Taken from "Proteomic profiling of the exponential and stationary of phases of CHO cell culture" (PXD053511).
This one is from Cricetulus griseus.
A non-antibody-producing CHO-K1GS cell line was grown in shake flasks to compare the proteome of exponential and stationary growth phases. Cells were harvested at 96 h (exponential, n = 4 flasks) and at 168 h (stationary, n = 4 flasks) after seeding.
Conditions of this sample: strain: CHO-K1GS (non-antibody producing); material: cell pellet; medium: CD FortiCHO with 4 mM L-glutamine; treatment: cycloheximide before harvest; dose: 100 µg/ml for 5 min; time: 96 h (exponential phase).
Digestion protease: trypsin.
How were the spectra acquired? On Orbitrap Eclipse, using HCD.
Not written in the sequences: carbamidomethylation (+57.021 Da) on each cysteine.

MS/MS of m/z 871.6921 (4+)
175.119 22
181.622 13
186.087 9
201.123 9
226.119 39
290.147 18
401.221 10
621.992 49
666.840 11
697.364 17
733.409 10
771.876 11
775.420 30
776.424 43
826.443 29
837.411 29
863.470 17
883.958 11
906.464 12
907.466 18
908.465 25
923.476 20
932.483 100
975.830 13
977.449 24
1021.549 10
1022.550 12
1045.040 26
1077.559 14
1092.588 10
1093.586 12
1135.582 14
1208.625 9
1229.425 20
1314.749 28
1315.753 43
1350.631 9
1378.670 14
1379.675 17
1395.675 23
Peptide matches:
1) TASTPTPPQTGGGLEPQPN[Deamidated]GESPQVAVIIRPDDR - 0.60
2) another sequence or form - 0.40
Assigned peaks: [(932.483, "y17(2+)"), (621.992, "y17(3+)"), (826.443, "y15(2+)"), (1045.040, "y19(2+)"), (1395.675, "b15"), (175.119, "y1"), (923.476, "y17-H2O(2+)"), (290.147, "y2"), (975.830, "y28(3+)"), (883.958, "y16(2+)"), (733.409, "y13(2+)")]